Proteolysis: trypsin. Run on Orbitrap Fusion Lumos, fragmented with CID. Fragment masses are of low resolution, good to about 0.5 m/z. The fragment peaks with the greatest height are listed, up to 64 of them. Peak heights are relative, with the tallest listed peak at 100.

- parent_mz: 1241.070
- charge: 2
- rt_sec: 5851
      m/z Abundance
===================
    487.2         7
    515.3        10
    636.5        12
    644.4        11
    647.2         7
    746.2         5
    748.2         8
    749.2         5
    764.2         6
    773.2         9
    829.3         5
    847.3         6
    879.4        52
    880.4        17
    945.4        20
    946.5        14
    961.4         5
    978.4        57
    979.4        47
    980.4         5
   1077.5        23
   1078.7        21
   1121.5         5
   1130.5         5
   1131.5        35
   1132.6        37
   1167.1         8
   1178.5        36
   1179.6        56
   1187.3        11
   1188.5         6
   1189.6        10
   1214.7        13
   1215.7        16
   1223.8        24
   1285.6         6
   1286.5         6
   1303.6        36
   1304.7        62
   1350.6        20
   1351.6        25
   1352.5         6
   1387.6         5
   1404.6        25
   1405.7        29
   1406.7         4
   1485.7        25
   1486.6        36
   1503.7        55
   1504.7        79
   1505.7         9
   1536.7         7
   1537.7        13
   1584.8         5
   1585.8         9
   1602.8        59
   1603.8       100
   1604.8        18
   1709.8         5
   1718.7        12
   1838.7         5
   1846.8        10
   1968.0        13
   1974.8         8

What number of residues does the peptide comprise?
Residues: 20.

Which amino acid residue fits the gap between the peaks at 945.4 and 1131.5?
A difference of 186.1 is observed; it matches tryptophan (W), residue mass 186.1.

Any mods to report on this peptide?
Yes. To be listed: a TMT 6/10/11-plex tag on the N-terminus and carbamidomethylation on C18.

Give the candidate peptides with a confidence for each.
[+229.1629]-DAVEEGDWTATVVDQQDC[+57.0215]TL
Est. probability: 0.99

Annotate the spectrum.
487.2 a(3)+
515.3 b(3)+
644.4 b(4)+
746.2 y(6)-H2O+
764.2 y(6)+
773.2 b(5)+
879.4 y(7)+
880.4 y(7)+ iso1
945.4 b(7)+
946.5 b(7)+ iso1
961.4 y(8)-NH3+
978.4 y(8)+
1077.5 y(9)+
1131.5 b(8)+
1178.5 y(10)+
1214.7 b(9)-H2O+
1285.6 b(10)-H2O+
1303.6 b(10)+
1350.6 y(12)+
1387.6 b(11)-NH3+
1404.6 b(11)+
1485.7 b(12)-H2O+
1503.7 b(12)+
1536.7 y(13)+
1584.8 b(13)-H2O+
1602.8 b(13)+

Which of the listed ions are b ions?
b3, b4, b5, b7, b8, b10, b11, b12 and b13.